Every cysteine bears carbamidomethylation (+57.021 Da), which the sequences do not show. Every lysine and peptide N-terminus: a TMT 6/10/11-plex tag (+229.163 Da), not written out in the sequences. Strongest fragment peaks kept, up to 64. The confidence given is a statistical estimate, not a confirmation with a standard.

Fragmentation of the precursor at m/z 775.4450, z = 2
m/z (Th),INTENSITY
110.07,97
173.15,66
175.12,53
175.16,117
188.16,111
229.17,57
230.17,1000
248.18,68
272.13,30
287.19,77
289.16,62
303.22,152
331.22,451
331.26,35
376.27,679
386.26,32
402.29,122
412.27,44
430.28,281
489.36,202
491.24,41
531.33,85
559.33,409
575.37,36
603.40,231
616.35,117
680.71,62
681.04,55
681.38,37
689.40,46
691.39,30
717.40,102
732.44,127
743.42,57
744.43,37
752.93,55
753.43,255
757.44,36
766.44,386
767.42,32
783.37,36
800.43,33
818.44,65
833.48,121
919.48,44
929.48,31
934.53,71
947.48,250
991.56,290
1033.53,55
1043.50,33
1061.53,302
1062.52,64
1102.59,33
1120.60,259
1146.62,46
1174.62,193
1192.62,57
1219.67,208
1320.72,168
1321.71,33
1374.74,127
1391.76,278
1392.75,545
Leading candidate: TVEGTTENIK (0.99)
Mods: only the fixed ones; Theoretical neutral mass: 1548.8765 Da; Precursor mass error: -0.7 ppm; Explained intensity: 69%; Bond coverage: 9 of 9; Order not fixed by the main ion series: none
Labelled peaks: [(230.17, "tag ion"), (303.22, "a(1)"), (331.22, "b(1)"), (376.27, "y(1)"), (402.29, "a(2)"), (412.27, "b(2)-H2O"), (430.28, "b(2)"), (489.36, "y(2)"), (531.33, "a(3)"), (559.33, "b(3)"), (603.40, "y(3)"), (616.35, "b(4)"), (689.40, "a(5)"), (717.40, "b(5)"), (732.44, "y(4)"), (766.44, "parent-H2O++"), (800.43, "b(6)-H2O"), (818.44, "b(6)"), (833.48, "y(5)"), (929.48, "b(7)-H2O"), (934.53, "y(6)"), (947.48, "b(7)"), (991.56, "y(7)"), (1033.53, "a(8)"), (1043.50, "b(8)-H2O"), (1061.53, "b(8)"), (1102.59, "y(8)-H2O"), (1120.60, "y(8)"), (1146.62, "a(9)"), (1174.62, "b(9)"), (1219.67, "y(9)")]

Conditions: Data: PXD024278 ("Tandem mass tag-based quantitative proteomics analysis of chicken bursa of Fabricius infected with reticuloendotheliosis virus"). Sample origin: Gallus gallus. Bursa ground in liquid nitrogen, TCA/acetone precipitation, SDS lysis, trypsin digestion, TMT labelling and pooling, high-pH reversed-phase fractionation into 6 fractions; nanoLC (EASY-nLC 1000) Q Exactive Plus DDA. Sample details: strain: specific-pathogen-free chicken; material: bursa of Fabricius; fraction: 5. Peptides were produced with trypsin as the protease. Spectra were recorded on Q Exactive Plus using HCD fragmentation.